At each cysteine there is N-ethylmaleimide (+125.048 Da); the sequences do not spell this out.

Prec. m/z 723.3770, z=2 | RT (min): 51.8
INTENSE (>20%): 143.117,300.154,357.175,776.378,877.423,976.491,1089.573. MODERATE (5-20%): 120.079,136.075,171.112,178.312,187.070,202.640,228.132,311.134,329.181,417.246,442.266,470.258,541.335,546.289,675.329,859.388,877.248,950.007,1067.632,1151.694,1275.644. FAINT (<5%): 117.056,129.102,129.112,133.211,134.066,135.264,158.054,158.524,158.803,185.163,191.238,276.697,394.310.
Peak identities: 976.491 -> y9+; 877.423 -> y8+; 1089.573 -> y10+; 357.175 -> b4+; 776.378 -> y7+; 300.154 -> internal LGE; 143.117 -> a2+; 1275.644 -> y12+; 187.070 -> internal GE; 228.132 -> b3+; 470.258 -> b5+; 171.112 -> b2+; 442.266 -> a5+; 675.329 -> y6+; 417.246 -> y4+; 329.181 -> a4+; 546.289 -> y5+; 129.102 -> y1-H2O+
Peptide: GLGEIVTTEEQAAK 0.99
Mods: none | Calculated monoisotopic mass: 1444.7409 Da | Precursor error: -1.0 ppm | Share of listed intensity explained: 78% | Backbone bonds with an ion: 9 of 13 | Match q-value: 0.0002 | Order taken from the database: G1-L2, Q11-K14

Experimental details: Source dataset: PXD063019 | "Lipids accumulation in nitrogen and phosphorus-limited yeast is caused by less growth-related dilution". Species listed for the study: Yarrowia lipolytica and Rhodotorula toruloides. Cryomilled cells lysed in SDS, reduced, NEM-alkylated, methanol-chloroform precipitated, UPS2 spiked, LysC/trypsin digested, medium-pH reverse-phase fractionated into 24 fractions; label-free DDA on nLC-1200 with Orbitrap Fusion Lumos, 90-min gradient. Recorded for this sample: strain: IFO0880; material: cells; method: label-free data-dependent acquisition, Orbitrap Fusion Lumos. Proteins were subjected to digestion with trypsin. These are HCD spectra.